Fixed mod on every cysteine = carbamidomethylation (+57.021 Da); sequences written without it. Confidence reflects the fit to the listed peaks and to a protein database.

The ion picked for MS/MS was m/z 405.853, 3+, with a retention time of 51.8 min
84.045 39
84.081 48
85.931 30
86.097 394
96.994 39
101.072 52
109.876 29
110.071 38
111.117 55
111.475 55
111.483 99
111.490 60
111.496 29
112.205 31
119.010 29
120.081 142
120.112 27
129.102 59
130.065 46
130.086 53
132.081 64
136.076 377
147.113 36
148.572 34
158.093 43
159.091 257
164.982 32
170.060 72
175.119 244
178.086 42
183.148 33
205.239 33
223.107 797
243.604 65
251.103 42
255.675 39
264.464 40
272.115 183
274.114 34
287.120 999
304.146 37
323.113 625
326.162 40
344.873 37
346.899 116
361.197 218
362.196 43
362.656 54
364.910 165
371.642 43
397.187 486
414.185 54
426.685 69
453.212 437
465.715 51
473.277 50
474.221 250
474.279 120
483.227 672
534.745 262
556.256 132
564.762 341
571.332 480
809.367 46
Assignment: SYLQDPIWR, carrying a calcium ion in place of two protons (+37.947 Da) at an undetermined site
Confidence in the match: 0.90
Organism: Mus musculus | Neutral mass: 1214.537 Da
Interpreted peaks:
84.045 39 imm. Q-NH3
84.081 48 ?
85.931 30 ?
86.097 394 imm. L/I
96.994 39 ?
101.072 52 imm. Q
109.876 29 ?
110.071 38 ?
111.117 55 ?
111.475 55 ?
111.483 99 ?
111.490 60 ?
111.496 29 ?
112.205 31 ?
119.010 29 ?
120.081 142 ?
120.112 27 ?
129.102 59 ?
130.065 46 ?
130.086 53 ?
132.081 64 ?
136.076 377 imm. Y
147.113 36 ?
148.572 34 ?
158.093 43 y_1-NH3
159.091 257 imm. W
164.982 32 ?
170.060 72 ?
175.119 244 y_1
178.086 42 ?
183.148 33 ?
205.239 33 ?
223.107 797 a_2
243.604 65 ?
251.103 42 b_2
255.675 39 ?
264.464 40 ?
272.115 183 ?
274.114 34 ?
287.120 999 ?
304.146 37 ?
323.113 625 ?
326.162 40 ?
344.873 37 ?
346.899 116 ?
361.197 218 y_2
362.196 43 ?
362.656 54 y_5++
364.910 165 ?
371.642 43 ?
397.187 486 ?
414.185 54 ?
426.685 69 y_6++
453.212 437 ?
465.715 51 ?
473.277 50 ?
474.221 250 y_7-H2O++
474.279 120 y_3
483.227 672 y_7++
534.745 262 ?
556.256 132 ?
564.762 341 y_8++
571.332 480 y_4
809.367 46 ?

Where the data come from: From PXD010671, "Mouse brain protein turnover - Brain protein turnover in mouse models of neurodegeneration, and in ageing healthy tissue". The sample under study is from Mus musculus. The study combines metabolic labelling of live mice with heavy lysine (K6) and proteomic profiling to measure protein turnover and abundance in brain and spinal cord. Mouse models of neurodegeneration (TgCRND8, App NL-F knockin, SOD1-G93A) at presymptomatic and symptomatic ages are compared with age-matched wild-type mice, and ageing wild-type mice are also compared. Sample conditions: medium: heavy lysine (13C6-lysine) diet. Protein cleavage by trypsin. Data were collected with HCD fragmentation on Q Exactive.